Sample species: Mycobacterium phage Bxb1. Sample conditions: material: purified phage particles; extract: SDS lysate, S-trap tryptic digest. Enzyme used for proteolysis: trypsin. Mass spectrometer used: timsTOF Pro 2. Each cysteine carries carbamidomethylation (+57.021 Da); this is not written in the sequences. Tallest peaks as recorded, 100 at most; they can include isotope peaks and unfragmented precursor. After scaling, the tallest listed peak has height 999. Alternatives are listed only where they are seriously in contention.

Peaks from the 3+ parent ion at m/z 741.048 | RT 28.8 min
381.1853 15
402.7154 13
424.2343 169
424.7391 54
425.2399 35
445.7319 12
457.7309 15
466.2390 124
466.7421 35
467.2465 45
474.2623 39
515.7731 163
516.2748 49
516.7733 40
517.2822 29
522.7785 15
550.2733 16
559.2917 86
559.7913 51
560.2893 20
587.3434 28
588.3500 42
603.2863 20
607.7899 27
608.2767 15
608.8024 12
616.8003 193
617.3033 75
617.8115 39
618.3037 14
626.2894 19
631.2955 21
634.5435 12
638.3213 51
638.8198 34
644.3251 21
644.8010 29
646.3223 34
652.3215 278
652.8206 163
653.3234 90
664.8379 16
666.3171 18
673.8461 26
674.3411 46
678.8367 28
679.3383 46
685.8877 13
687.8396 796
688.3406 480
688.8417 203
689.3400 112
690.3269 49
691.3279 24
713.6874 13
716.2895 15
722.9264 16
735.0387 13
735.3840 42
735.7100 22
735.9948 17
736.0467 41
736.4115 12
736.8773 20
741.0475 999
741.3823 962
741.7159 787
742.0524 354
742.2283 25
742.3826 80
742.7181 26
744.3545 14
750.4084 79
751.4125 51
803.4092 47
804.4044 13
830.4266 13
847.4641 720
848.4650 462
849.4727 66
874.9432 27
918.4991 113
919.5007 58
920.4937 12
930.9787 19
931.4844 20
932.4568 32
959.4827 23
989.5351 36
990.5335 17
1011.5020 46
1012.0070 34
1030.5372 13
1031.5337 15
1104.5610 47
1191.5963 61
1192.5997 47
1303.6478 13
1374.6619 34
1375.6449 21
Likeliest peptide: AKHSHEIQVSDAAPYIIGER
How sure: 0.99
Runners-up: -
Modified residues: none
Chemical formula: C97H153N29O31
Calculated mass: 2220.1287 Da
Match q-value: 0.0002
Taxon: Mycobacterium phage
Identified fragments:
mz,ion
424.23,b4+
425.24,b4+ M+1
457.73,b8-NH3++
466.24,b8++
466.74,b8++ M+1
474.26,y4+
515.77,b9++
516.27,b9++ M+1
516.77,b9++ M+2
550.27,b10-H2O++
559.29,b10++
559.79,b10++ M+1
560.29,b10++ M+2
587.34,y5+
607.79,b11-H2O++
616.80,b11++
617.30,b11++ M+1
652.32,b12++
652.82,b12++ M+1
653.32,b12++ M+2
678.84,b13-H2O++
687.84,b13++
688.34,b13++ M+1
688.84,b13++ M+2
689.34,b13++ M+3
690.33,b6+
691.33,b6+ M+1
735.04,precursor-H2O+++
741.05,precursor+++
741.38,precursor+++ M+1
741.72,precursor+++ M+2
742.05,precursor+++ M+3
750.41,y6+
751.41,y6+ M+1
803.41,b7+
830.43,y7-NH3+
847.46,y7+
848.47,y7+ M+1
849.47,y7+ M+2
918.50,y8+
919.50,y8+ M+1
930.98,b17++
931.48,b17++ M+1
959.48,b18++
989.54,y9+
990.53,y9+ M+1
1011.50,y18++
1012.01,y18++ M+1
1030.54,b9+
1031.53,b9+ M+1
1104.56,y10+
1191.60,y11+
1192.60,y11+ M+1
1303.65,b12+
1374.66,b13+